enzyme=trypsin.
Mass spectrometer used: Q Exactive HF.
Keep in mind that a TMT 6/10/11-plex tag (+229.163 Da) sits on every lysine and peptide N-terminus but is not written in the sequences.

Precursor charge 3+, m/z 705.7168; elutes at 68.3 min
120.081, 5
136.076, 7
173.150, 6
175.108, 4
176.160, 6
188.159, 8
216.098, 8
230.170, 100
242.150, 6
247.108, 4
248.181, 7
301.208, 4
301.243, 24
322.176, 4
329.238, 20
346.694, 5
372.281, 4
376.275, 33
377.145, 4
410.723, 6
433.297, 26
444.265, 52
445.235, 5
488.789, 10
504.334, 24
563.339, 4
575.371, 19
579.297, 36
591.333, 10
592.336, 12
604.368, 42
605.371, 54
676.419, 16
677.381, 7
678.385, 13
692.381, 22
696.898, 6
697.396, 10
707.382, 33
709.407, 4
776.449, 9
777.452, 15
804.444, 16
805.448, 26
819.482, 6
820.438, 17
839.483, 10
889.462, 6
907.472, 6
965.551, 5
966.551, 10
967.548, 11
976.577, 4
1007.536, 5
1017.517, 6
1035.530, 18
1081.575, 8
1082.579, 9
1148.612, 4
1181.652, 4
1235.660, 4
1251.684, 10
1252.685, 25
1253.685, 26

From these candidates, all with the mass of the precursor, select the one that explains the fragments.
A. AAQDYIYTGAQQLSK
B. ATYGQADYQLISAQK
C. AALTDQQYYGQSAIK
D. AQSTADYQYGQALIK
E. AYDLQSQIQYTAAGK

E, peptide AYDLQSQIQYTAAGK. Number of matched b and y ions: 2 for A, 4 for B, 2 for C, 2 for D and 14 for E.

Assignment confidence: 99%
Matched peaks:
- 230.170: cleaved tag
- 579.297: b3
- 376.275: y1
- 433.297: y2
- 504.334: y3
- 692.381: b4
- 575.371: y4
- 1035.530: b7
- 820.438: b5
- 676.419: y5
- 967.548: y7
- 839.483: y6
- 136.076: Imm-Y
- 907.472: b6
- 889.462: b6-H2O
- 1017.517: b7-H2O
- 1007.536: a7
- 1148.612: b8
- 301.208: b1